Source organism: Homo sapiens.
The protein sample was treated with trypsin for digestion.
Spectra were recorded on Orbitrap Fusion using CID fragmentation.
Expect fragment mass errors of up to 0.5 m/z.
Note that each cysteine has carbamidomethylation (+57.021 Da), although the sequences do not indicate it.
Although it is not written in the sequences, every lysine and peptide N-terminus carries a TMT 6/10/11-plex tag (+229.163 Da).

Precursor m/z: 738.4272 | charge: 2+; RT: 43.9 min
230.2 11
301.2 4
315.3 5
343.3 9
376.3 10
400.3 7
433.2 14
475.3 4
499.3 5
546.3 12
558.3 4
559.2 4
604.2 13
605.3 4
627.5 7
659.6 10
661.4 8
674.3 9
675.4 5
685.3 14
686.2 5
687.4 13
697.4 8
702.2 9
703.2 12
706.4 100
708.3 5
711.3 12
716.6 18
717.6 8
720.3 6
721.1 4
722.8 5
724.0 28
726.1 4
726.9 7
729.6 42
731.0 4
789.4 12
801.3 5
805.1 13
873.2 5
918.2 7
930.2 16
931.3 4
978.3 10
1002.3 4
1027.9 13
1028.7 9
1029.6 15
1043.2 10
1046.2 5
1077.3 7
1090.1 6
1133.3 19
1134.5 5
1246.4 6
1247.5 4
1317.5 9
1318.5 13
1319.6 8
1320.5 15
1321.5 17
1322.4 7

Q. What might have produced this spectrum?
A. ISQENEIGK
Probability: 99%
Alternatives: none

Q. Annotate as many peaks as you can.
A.
376.3 → y(1)
433.2 → y(2)
546.3 → y(3)
789.4 → y(5)
1133.3 → y(8)
343.3 → b(1)
558.3 → b(3)
687.4 → b(4)
801.3 → b(5)
930.2 → b(6)
1043.2 → b(7)
315.3 → a(1)
729.6 → precursor-H2O^2+
931.3 → b(6) 13C